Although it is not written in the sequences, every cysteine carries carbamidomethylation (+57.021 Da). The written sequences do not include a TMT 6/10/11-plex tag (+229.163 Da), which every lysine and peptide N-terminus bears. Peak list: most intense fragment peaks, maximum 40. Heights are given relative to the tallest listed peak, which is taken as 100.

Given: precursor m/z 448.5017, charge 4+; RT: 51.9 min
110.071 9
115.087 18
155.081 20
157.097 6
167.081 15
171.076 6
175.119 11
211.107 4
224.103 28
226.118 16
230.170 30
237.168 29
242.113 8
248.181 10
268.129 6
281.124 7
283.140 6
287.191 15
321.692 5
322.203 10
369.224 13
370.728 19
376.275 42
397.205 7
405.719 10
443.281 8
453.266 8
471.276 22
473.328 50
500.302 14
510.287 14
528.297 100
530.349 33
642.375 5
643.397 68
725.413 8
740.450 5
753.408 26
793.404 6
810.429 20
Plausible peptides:
1) GPSGPQGPSGPP[+15.9949]GPK (prob. 90%)
Modifications: oxidation on P12 | Elemental formula: C73[13C]8H129N19[15N]2O24 | Calculated monoisotopic mass: 1789.9728 Da | Mass error: +2.7 ppm | Matched intensity: 84% | Bond coverage: 10 of 14 | Precursor neutral mass: 1789.978 Da | Stretches of unproven order: P2-S3, P5-Q6, P8-G10
Annotation: 155.081 int GP | 171.076 int P[+15.9949]G | 211.107 int PP[+15.9949] | 224.103 int PSG-H2O | 226.118 int PQ | 230.170 tag ion | 237.168 y2++ | 242.113 int PSG | 268.129 int GPP[+15.9949] | 283.140 int GPQ | 287.191 b1 | 322.203 y4++ | 370.728 y5++ | 376.275 y1 | 443.281 a3 | 453.266 b3-H2O | 471.276 b3 | 473.328 y2 | 500.302 a4 | 510.287 b4-H2O | 528.297 b4 | 530.349 y3 | 643.397 y4 | 725.413 a6 | 740.450 y5 | 753.408 b6 | 793.404 b7-NH3 | 810.429 b7

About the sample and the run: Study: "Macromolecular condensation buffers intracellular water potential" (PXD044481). The sample was obtained from Mus musculus. The digestion used trypsin. The peptide ions were fragmented by HCD; the mass spectrometer was Q Exactive.